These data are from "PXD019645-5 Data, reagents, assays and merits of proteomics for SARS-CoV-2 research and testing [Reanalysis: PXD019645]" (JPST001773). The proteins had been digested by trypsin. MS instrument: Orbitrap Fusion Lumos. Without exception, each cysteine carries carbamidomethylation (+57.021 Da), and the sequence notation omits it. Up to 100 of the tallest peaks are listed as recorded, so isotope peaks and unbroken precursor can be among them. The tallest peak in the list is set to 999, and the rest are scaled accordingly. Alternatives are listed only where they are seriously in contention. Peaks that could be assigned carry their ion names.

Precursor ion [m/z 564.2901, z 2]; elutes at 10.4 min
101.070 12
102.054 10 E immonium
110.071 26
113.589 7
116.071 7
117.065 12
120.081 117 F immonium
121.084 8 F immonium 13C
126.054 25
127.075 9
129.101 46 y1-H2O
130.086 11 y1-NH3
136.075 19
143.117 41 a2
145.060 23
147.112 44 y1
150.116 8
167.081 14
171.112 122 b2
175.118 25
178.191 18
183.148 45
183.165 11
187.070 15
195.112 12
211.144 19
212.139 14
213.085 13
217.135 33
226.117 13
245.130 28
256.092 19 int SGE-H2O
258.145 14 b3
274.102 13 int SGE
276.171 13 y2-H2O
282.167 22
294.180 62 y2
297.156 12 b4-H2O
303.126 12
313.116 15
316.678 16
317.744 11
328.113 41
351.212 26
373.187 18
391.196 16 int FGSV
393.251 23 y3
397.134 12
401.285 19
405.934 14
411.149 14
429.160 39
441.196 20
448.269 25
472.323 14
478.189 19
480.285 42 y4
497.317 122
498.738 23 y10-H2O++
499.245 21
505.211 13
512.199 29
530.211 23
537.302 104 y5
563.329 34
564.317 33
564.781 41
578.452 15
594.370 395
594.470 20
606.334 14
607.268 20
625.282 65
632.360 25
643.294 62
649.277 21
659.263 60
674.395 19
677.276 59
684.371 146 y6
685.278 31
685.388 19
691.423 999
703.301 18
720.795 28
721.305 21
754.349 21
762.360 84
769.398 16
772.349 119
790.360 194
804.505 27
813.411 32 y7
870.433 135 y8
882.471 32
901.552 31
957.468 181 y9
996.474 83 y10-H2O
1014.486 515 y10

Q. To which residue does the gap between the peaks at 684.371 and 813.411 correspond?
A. The observed gap, 129.040, agrees with the residue mass of glutamate (E), 129.043.

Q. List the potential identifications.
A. IGSGEFGSVFK
Confidence: high

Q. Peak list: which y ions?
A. y1, y2, y3, y4, y5, y6, y7, y8, y9 and y10.